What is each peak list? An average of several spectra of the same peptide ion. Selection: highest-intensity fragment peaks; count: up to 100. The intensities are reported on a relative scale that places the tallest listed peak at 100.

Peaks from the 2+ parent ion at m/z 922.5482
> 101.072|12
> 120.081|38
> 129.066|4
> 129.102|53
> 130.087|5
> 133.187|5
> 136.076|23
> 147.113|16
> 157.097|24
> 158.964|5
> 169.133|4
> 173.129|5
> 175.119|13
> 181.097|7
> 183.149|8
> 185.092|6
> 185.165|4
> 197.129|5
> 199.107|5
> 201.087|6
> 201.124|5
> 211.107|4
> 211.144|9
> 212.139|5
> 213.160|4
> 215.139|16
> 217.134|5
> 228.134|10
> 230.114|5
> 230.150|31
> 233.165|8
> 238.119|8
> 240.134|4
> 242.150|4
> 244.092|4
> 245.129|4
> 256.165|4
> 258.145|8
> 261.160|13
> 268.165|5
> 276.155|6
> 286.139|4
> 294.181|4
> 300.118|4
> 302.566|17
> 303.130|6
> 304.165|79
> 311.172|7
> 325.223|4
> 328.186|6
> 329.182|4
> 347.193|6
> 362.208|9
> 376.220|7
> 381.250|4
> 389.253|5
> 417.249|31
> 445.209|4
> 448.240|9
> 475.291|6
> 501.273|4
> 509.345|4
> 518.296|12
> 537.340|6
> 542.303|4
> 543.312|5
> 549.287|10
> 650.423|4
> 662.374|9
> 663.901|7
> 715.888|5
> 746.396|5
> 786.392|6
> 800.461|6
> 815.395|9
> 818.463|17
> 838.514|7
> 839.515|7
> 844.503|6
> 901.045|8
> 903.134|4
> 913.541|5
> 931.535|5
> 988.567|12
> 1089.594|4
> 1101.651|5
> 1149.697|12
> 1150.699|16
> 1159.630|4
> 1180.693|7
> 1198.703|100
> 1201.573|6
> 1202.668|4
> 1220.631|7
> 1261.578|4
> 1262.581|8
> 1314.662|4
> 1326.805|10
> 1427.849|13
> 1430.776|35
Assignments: 147.113 (y1+ +K), 276.155 (y2+ +E), 347.193 (y3+ +A), 448.240 (y4+ +T), 549.287 (y5+ +T), 662.374 (y6+ +L), 818.463 (y8+ +GV), 988.567 (y10+ +GI), 1101.651 (y11+ +L), 1198.703 (y12+ +P), 1326.805 (y13+ +K), 663.901 (y13++), 1427.849 (y14+ +T), 844.503 (y16++ +FL), 157.097 (b1+ +(carb)-L), 304.165 (b2+ +F), 417.249 (b3+ +L), 518.296 (b4+ +T), 130.087 (y1-NH3+), 258.145 (y2-H2O+), 329.182 (y3-H2O+), 1180.693 (y12-H2O+), 838.514 (b7-H2O+), 129.102 (a1+), 389.253 (a3+), 183.149 (internal-PL-CO), 185.165 (internal-VL-CO), 197.129 (internal-LT-H2O), 201.087 (internal-AE), 211.144 (internal-PL), 212.139 (internal-TK-H2O), 213.160 (internal-VL), 215.139 (internal-LT), 228.134 (internal-GIG), 230.150 (internal-TK), 233.165 (internal-FL-CO), 261.160 (internal-FL), 268.165 (internal-PLG), 362.208 (internal-FLT), 381.250 (internal-PLGI), 537.340 (internal-PLGIGV), 120.081 (immonium F), 839.515 (b7-H2O+ iso1)
Leading candidate: (carb)-LFLTKPLGIGVLTTAEK - confident, 99%
Mods: carbamylation on the N-terminus | Chemical formula: C86H146N20O24 | Share of listed intensity explained: 63% | Cleavages seen: 14 of 16 | Taxon: Escherichia coli

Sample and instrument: This one is from Escherichia coli. The method of fragmentation was HCD.